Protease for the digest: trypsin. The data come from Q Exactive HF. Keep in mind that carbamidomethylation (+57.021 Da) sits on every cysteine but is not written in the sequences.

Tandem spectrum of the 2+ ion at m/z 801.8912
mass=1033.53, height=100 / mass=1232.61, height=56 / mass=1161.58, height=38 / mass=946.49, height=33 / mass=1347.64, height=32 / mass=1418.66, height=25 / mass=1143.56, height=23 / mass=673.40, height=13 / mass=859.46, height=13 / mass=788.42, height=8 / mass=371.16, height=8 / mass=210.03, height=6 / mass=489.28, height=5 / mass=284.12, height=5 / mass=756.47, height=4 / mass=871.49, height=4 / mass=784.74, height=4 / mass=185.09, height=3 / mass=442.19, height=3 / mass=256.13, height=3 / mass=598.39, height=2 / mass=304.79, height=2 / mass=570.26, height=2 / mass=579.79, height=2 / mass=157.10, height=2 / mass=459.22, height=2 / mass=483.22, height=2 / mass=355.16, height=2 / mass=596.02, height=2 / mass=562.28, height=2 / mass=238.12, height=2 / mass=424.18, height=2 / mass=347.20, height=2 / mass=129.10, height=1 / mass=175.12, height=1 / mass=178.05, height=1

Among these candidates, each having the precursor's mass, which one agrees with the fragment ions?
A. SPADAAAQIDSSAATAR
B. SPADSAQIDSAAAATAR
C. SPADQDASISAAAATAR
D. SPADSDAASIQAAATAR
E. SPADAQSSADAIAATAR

Option E, SPADAQSSADAIAATAR.

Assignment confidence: firm, 99%
Labelled peaks: 157.10 (a2), 175.12 (y1), 185.09 (b2), 238.12 (b3-H2O), 256.13 (b3), 284.12 (PAD internal), 347.20 (y3), 355.16 (PADA internal), 371.16 (b4), 424.18 (b5-H2O), 442.19 (b5), 483.22 (PADAQ internal), 489.28 (y5), 570.26 (b6), 673.40 (y7), 788.42 (y8), 859.46 (y9), 946.49 (y10), 1033.53 (y11), 1143.56 (y12-H2O), 1161.58 (y12), 1232.61 (y13), 1347.64 (y14), 1418.66 (y15)